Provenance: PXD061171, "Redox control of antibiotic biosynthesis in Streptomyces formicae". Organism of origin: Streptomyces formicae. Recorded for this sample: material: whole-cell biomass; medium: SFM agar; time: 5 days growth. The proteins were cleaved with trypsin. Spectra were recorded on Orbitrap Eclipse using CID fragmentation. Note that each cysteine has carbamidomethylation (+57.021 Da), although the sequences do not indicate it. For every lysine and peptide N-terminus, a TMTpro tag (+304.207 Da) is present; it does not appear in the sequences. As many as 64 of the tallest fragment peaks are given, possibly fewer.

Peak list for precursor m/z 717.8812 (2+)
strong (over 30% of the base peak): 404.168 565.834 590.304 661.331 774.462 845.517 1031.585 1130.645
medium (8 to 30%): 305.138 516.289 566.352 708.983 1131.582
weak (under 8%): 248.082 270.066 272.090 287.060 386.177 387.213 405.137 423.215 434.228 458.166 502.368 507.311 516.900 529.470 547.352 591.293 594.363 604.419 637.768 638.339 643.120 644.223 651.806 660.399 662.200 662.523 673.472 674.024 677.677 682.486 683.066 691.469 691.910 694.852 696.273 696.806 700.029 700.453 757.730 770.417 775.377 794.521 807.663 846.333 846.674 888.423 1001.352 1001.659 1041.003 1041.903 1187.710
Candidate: EIGGIAWVGDN (98%)
PTMs: only the fixed ones
Chemical formula: C58[13C]7H100N14[15N]2O20
Calculated mass: 1433.7475 Da
Precursor mass error: +0.2 ppm
Share of listed intensity explained: 50%
Bonds covered: 6 of 10
Protein match: Monooxygenase (KY5_6676, A0A291QJQ1)
Residues: 74-84
Order not fixed by the main ion series: E1-I2, G3-I5, D10-N11
Peak annotations: 248.08 = y2 +DN, 404.17 = y4 +VG, 888.42 = y9, 547.35 = b2 +EI, 774.46 = b5 +GGI, 845.52 = b6 +A, 1031.59 = b7 +W, 1130.65 = b8 +V, 1187.71 = b9 +G, 386.18 = y4-H2O